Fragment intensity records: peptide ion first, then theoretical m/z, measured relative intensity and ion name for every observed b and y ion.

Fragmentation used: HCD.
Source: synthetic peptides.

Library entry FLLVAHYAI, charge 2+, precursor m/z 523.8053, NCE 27
786.451 (999) "y7"
261.160 (757) "b2"
673.367 (340) "y6"
574.298 (246) "y5"
374.244 (146) "b3"
503.261 (145) "y4"
899.535 (115) "y8"
915.509 (104) "b8"
132.102 (94) "y1"
393.729 (45) "y7²⁺"
844.472 (39) "b7"
203.139 (32) "y2"
681.408 (29) "b6"
422.739 (26) "b7²⁺"
366.202 (22) "y3"
458.258 (22) "b8²⁺"
473.312 (19) "b4"
450.271 (18) "y8²⁺"
341.208 (8) "b6²⁺"

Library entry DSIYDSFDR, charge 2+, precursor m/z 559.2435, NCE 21
802.337 (999) "y6"
639.273 (433) "y5"
316.150 (207) "b3"
458.214 (183) "y7²⁺"
524.246 (152) "y4"
915.421 (124) "y7"
203.066 (109) "b2"
479.214 (73) "b4"
175.119 (50) "y1"
437.214 (48) "y3"
594.241 (38) "b5"
401.672 (35) "y6²⁺"

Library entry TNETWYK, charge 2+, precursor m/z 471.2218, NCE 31
310.176 (999) "y2"
726.346 (803) "y5"
147.113 (639) "y1"
216.098 (618) "b2"
496.255 (558) "y3"
597.303 (537) "y4"
840.389 (522) "y6"
345.140 (156) "b3"
446.188 (16) "b4"
420.698 (13) "y6²⁺"
795.331 (10) "b6"

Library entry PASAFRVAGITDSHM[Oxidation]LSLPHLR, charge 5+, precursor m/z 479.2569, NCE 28
522.315 (999) "y4"
402.885 (917) "y10³⁺"
261.661 (826) "y4²⁺"
593.814 (433) "b12²⁺"
425.262 (406) "y3"
169.097 (391) "b2"
689.370 (305) "y18³⁺"
742.060 (263) "y20³⁺"
713.049 (237) "y19³⁺"
586.626 (229) "b17³⁺"
288.203 (202) "y2"
711.862 (195) "y12²⁺"
373.875 (190) "y9³⁺"
519.921 (185) "b15³⁺"
429.235 (154) "b9²⁺"
474.910 (139) "y12³⁺"
722.431 (130) "y6"
560.308 (117) "y9²⁺"
557.615 (115) "b16³⁺"
536.301 (109) "b11²⁺"
485.777 (108) "b10²⁺"
796.914 (95) "y14²⁺"
470.909 (88) "b14³⁺"
661.338 (86) "y11²⁺"
175.119 (83) "y1"
491.779 (81) "y8²⁺"
400.724 (66) "b8²⁺"
418.261 (66) "y7²⁺"
835.515 (58) "y7"
603.824 (58) "y10²⁺"
256.129 (57) "b3"
857.463 (51) "b9"
879.436 (48) "b17²⁺"
315.672 (47) "b6²⁺"
635.399 (46) "y5"
800.441 (43) "b8"
441.228 (40) "y11³⁺"
213.135 (37) "y3²⁺"

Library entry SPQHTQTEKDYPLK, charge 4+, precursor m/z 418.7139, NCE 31
357.250 (999) "y3"
147.113 (940) "y1"
528.939 (850) "y13³⁺"
520.313 (513) "y4"
680.349 (364) "y11²⁺"
185.092 (358) "b2"
635.340 (291) "y5"
497.266 (267) "y8²⁺"
260.197 (247) "y2"
611.819 (195) "y10²⁺"
763.435 (172) "y6"
658.299 (157) "b11²⁺"
496.588 (142) "y12³⁺"
179.128 (130) "y3²⁺"
453.902 (123) "y11³⁺"
313.151 (98) "b3"
576.768 (90) "b10²⁺"
993.525 (90) "y8"
408.215 (90) "y10³⁺"
551.257 (80) "b5"
450.210 (76) "b4"
260.660 (58) "y4²⁺"
744.378 (55) "y12²⁺"
382.221 (51) "y6²⁺"
909.406 (50) "b8"
892.477 (49) "y7"
679.316 (47) "b6"
225.608 (37) "b4²⁺"

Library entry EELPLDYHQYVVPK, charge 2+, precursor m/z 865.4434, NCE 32
244.166 (999) "y2"
259.092 (506) "b2"
679.859 (294) "y11²⁺"
1358.710 (240) "y11"
147.113 (179) "y1"
1387.653 (137) "b11"
343.234 (112) "y3"
1125.521 (100) "b9"
1148.573 (97) "y9"
1288.584 (87) "b10"
1486.721 (83) "b12"
870.483 (80) "y7"
1033.547 (65) "y8"
736.401 (59) "y12²⁺"
1261.658 (55) "y10"
733.424 (53) "y6"
997.463 (42) "b8"
372.177 (41) "b3"
574.790 (32) "y9²⁺"
605.366 (32) "y5"
442.302 (24) "y4"
631.332 (17) "y10²⁺"
469.229 (16) "b4"
644.796 (13) "b10²⁺"
697.340 (13) "b6"
860.404 (13) "b7"

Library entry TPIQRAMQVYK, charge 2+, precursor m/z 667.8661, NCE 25
1025.556 (999) "b9"
310.176 (849) "y2"
513.282 (715) "b9²⁺"
1188.619 (505) "b10"
147.113 (499) "y1"
617.342 (422) "y10²⁺"
463.747 (268) "b8²⁺"
926.488 (259) "b8"
594.813 (195) "b10²⁺"
409.245 (194) "y3"
568.816 (179) "y9²⁺"
798.429 (137) "b7"
1023.540 (86) "y8"
895.482 (86) "y7"
312.192 (70) "b3"

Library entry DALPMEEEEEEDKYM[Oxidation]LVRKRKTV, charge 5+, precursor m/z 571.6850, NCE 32
187.071 (999) "b2"
300.155 (678) "b3"
397.208 (648) "b4"
118.086 (639) "y1"
647.347 (556) "y15³⁺"
604.333 (540) "y14³⁺"
733.376 (470) "y17³⁺"
776.390 (447) "y18³⁺"
655.392 (444) "y10²⁺"
841.475 (393) "y13²⁺"
690.361 (360) "y16³⁺"
820.070 (335) "y19³⁺"
518.305 (274) "y12³⁺"
719.440 (266) "y11²⁺"
561.319 (240) "y13³⁺"
479.962 (203) "y11³⁺"
219.134 (152) "y2"
905.996 (151) "y14²⁺"
573.861 (136) "y9²⁺"
528.249 (131) "b5"
211.147 (126) "y5³⁺"
970.517 (119) "y15²⁺"

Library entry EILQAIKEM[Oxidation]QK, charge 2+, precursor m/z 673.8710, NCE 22
552.808 (999) "y9²⁺"
863.466 (523) "y7"
679.344 (412) "y5"
792.428 (387) "y6"
243.134 (369) "b2"
555.314 (300) "b5"
551.249 (288) "y4"
496.266 (273) "y8²⁺"
991.524 (240) "y8"
668.398 (231) "b6"
1104.608 (169) "y9"
484.277 (154) "b4"
356.218 (147) "b3"
609.350 (142) "y10²⁺"
422.207 (138) "y3"
147.113 (132) "y1"
1200.629 (123) "b10"
925.535 (116) "b8"
275.171 (104) "y2"
1072.571 (88) "b9"

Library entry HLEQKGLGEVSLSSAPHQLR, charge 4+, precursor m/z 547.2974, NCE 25
325.690 (999) "y5²⁺"
650.373 (867) "y5"
646.354 (743) "b12²⁺"
690.865 (516) "y13²⁺"
683.708 (485) "y19³⁺"
646.013 (452) "y18³⁺"
251.150 (335) "b2"
597.833 (335) "y11²⁺"
403.730 (313) "b7²⁺"
546.296 (264) "b10²⁺"
553.320 (248) "y4"
448.241 (241) "y8²⁺"
689.870 (219) "b13²⁺"
733.386 (212) "b14²⁺"
496.762 (182) "b9²⁺"
589.812 (168) "b11²⁺"
508.251 (160) "b4"
775.918 (154) "y15²⁺"
768.904 (138) "b15²⁺"
361.209 (135) "y6²⁺"
416.262 (128) "y3"
895.474 (128) "y8"
504.783 (104) "y9²⁺"
380.193 (102) "b3"
404.725 (84) "y7²⁺"
318.677 (77) "b5²⁺"

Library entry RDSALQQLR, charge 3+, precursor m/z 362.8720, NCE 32
430.204 (999) "b4"
175.119 (430) "y1"
416.262 (417) "y3"
359.167 (338) "b3"
544.320 (306) "y4"
543.289 (250) "b5"
288.203 (163) "y2"
272.135 (73) "b2"
657.404 (34) "y5"
671.347 (25) "b6"

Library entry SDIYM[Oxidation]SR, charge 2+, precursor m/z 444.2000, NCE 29
572.250 (999) "y4"
685.334 (396) "y5"
409.186 (329) "y3"
203.066 (296) "b2"
175.119 (241) "y1"
262.151 (98) "y2"
343.171 (72) "y5²⁺"
316.150 (70) "b3"
800.361 (54) "y6"
286.628 (20) "y4²⁺"

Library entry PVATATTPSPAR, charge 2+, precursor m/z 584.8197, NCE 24
527.294 (999) "y5"
972.511 (981) "y10"
197.128 (913) "b2"
729.389 (783) "y7"
541.298 (739) "b6"
268.166 (615) "b3"
901.474 (481) "y9"
800.426 (465) "y8"
369.213 (408) "b4"
440.250 (397) "b5"
628.341 (298) "y6"
175.119 (260) "y1"
642.346 (177) "b7"

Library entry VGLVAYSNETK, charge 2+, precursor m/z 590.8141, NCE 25
812.378 (999) "y7"
270.181 (462) "b3"
911.447 (455) "y8"
741.341 (450) "y6"
578.278 (162) "y5"
369.250 (154) "b4"
1081.552 (131) "y10"
440.287 (85) "b5"
157.097 (47) "b2"
1024.531 (46) "y9"
512.769 (45) "y9²⁺"
248.160 (38) "y2"
491.246 (34) "y4"
456.227 (34) "y8²⁺"
603.350 (28) "b6"
147.113 (17) "y1"
933.468 (9) "b9"
541.280 (5) "y10²⁺"